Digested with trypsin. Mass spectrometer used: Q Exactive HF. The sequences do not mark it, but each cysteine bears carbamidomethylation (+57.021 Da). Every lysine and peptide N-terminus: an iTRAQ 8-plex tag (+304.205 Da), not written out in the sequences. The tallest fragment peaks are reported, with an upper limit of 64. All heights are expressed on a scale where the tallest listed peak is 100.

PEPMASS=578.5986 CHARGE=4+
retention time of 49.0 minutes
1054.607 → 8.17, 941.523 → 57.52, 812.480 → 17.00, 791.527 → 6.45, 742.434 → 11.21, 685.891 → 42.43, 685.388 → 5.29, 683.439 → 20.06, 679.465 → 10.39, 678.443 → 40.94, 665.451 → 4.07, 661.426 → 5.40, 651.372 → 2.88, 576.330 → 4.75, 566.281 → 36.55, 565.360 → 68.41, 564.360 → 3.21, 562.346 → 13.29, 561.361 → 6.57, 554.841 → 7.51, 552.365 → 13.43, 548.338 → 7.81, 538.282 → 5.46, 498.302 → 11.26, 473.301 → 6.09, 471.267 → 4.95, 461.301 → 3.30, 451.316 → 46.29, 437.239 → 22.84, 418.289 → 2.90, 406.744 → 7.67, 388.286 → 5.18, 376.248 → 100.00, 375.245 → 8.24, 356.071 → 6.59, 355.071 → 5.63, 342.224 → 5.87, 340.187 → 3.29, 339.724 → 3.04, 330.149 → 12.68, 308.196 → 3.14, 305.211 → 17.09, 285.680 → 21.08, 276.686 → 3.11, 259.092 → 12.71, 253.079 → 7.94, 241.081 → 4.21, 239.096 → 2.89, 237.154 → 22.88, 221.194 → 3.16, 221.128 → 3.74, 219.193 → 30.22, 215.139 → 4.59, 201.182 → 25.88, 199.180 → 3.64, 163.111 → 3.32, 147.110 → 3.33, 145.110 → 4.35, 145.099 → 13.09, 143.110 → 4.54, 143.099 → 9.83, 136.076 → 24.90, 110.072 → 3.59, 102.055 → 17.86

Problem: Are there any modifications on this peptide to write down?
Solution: None to report.

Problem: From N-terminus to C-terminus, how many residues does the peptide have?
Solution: 11 residues in total.

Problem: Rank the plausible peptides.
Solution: EKEIFDLYLTK (high, 99%)

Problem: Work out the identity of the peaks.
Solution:
  451.32 y1
  552.37 y2
  276.69 y2++
  665.45 y3
  498.30 b3++
  554.84 b4++
  685.89 b6++
  742.43 b7++
  102.06 immonium E
  136.08 immonium Y
  305.21 whole tag

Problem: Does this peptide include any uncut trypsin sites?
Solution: 1; cleavage was missed after K2.